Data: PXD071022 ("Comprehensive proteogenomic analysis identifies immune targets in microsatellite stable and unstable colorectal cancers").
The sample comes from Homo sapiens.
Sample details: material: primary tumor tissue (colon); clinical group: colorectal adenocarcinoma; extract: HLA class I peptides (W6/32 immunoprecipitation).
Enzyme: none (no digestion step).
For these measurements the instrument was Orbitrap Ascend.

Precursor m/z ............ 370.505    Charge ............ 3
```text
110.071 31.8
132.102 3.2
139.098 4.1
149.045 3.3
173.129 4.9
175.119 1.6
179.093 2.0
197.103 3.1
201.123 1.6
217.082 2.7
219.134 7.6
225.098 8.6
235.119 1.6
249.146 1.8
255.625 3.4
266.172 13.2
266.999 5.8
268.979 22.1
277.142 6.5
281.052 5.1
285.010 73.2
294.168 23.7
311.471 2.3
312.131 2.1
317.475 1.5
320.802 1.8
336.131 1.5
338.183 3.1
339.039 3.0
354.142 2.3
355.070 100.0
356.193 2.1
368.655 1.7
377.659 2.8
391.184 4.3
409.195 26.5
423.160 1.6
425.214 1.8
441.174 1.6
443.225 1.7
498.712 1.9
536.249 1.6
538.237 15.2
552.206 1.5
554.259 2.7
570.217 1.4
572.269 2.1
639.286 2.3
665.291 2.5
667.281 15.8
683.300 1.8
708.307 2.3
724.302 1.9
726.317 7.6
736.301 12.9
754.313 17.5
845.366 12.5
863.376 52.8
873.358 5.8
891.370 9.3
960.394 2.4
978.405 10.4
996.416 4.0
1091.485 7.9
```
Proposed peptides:
  RHDEESHSL, high, 99%
Theoretical neutral mass: 1108.4897 Da
Explained intensity: 51%
Bond coverage: 7 of 8
Species: Homo sapiens
Neutral mass: 1108.493 Da
Peak annotations: Imm-H at 110.07; y(1)+ at 132.10; y(2)-H2O+ at 201.12; y(2)+ at 219.13; a(2)+ at 266.17; b(2)-NH3+ at 277.14; b(2)+ at 294.17; SHS internal at 312.13; ESH-H2O internal at 336.13; y(3)-H2O+ at 338.18; ESH internal at 354.14; y(3)+ at 356.19; b(6)-H2O++ at 368.66; b(6)++ at 377.66; b(3)-H2O+ at 391.18; b(3)+ at 409.20; y(4)-H2O+ at 425.21; ESHS internal at 441.17; y(4)+ at 443.23; b(4)+ at 538.24; y(5)-H2O+ at 554.26; y(5)+ at 572.27; a(5)+ at 639.29; b(5)+ at 667.28; y(6)-H2O+ at 683.30; a(6)+ at 726.32; b(6)-H2O+ at 736.30; b(6)+ at 754.31; a(7)+ at 863.38; b(7)-H2O+ at 873.36; b(7)+ at 891.37; b(8)-H2O+ at 960.39; b(8)+ at 978.41